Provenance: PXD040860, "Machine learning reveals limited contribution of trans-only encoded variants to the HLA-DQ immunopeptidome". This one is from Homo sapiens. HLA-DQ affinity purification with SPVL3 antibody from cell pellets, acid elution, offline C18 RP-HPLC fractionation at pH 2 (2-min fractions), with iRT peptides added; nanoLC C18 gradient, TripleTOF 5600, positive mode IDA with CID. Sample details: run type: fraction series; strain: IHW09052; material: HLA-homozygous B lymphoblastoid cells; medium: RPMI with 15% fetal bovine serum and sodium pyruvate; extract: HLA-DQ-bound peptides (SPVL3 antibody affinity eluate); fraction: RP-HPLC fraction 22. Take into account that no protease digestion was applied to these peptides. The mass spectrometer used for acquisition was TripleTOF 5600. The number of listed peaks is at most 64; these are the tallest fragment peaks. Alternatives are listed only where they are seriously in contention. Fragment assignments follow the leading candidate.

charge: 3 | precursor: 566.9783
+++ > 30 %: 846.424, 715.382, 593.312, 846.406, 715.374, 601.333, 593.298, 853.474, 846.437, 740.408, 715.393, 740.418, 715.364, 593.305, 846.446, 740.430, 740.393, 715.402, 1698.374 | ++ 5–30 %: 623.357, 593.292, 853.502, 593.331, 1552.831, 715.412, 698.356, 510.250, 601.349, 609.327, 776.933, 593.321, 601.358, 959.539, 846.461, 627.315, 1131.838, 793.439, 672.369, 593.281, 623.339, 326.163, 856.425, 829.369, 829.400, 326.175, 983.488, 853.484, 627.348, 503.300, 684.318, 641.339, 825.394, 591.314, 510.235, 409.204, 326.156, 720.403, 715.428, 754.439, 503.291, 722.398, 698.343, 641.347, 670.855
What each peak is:
601.349: y5+
715.382: y6+ +N
846.424: y7+ +M
740.418: b7+
853.502: b8+ +I
1552.831: b14+
776.933: b14++
698.356: y6-NH3+
829.400: y7-NH3+
609.327: b6-H2O+
722.398: b7-H2O+
641.347: PIDTTI internal
Candidate: VPIDTTIIMNGRQIQ [90%]
Modifications: none
Formula: C73H127N21O23S
Calculated mass: 1697.9134 Da
Mass error: -0.2 ppm
Intensity explained: 22%
Bond coverage: 5 of 14
From protein: Disintegrin and metalloproteinase domain-containing protein 19 (ADAM19, Q9H013)
Stretches of unproven order: V1-I7, G11-I14